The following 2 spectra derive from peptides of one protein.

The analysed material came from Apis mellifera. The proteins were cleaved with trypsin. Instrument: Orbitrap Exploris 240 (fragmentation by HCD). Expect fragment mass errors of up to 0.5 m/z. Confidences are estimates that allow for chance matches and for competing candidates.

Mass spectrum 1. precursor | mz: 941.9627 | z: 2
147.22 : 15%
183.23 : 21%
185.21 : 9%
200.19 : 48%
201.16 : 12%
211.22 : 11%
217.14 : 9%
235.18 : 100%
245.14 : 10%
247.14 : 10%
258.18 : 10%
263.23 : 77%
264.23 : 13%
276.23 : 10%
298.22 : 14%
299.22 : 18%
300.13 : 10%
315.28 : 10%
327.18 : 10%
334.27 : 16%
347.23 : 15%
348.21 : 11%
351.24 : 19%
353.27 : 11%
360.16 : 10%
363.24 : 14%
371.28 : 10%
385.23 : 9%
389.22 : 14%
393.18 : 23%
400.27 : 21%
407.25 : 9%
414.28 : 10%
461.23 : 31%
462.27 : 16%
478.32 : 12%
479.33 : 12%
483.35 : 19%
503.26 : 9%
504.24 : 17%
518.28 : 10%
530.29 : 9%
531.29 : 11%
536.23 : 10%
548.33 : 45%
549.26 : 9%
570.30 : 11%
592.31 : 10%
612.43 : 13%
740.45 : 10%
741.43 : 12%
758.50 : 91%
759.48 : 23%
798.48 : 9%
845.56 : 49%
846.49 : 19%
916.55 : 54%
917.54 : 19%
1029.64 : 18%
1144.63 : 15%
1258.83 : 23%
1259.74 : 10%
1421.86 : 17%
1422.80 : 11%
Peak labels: 147.22 is y1, 276.23 is y2, 347.23 is y3, 461.23 is y4, 548.33 is y5, 758.50 is y7, 845.56 is y8, 916.55 is y9, 1029.64 is y10, 1144.63 is y11, 1258.83 is y12, 1421.86 is y13, 263.23 is b2, 334.27 is b3, 462.27 is b4, 258.18 is y2-18, 531.29 is y5-17, 740.45 is y7-18, 741.43 is y7-17, 245.14 is b2-18, 235.18 is a2, 549.26 is y5 M+1, 759.48 is y7 M+1, 846.49 is y8 M+1, 917.54 is y9 M+1, 1259.74 is y12 M+1
Possible peptides:
1. YVAQYNDIASPLSNAEK (0.99)

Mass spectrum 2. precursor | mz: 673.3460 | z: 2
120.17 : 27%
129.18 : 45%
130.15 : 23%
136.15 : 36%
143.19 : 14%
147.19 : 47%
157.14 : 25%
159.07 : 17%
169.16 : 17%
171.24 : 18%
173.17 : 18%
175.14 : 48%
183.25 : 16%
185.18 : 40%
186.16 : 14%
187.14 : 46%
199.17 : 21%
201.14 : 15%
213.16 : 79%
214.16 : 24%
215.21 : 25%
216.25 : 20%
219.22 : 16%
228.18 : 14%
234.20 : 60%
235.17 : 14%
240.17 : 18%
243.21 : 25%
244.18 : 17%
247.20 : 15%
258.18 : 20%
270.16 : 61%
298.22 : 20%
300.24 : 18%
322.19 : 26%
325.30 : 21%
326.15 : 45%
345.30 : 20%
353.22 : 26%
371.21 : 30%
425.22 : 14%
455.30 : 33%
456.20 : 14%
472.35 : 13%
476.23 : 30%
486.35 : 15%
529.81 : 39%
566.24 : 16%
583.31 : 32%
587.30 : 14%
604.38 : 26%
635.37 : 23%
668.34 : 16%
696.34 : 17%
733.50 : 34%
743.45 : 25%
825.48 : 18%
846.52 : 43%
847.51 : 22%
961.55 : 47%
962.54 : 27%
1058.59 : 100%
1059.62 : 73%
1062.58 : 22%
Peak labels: 147.19 is y1, 234.20 is y2, 476.23 is y4, 604.38 is y5, 733.50 is y6, 846.52 is y7, 961.55 is y8, 1058.59 is y9, 529.81 is y9(2+), 175.14 is b2, 129.18 is y1-18, 157.14 is b2-18, 270.16 is b3-18, 472.35 is a5 or y8-18(2+), 847.51 is y7 M+1, 962.54 is y8 M+1, 1059.62 is y9 M+1
Possible peptides:
1. SSLPDLEQLESK (0.99)

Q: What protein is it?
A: Tetratricopeptide repeat protein 14 homolog isoform X1 (LOC726093, A0A7M7IQK5).

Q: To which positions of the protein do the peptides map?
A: SSLPDLEQLESK (653-664), YVAQYNDIASPLSNAEK (682-698).

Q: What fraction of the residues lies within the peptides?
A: The sequence coverage is 29 of 1273 residues, equal to 2%.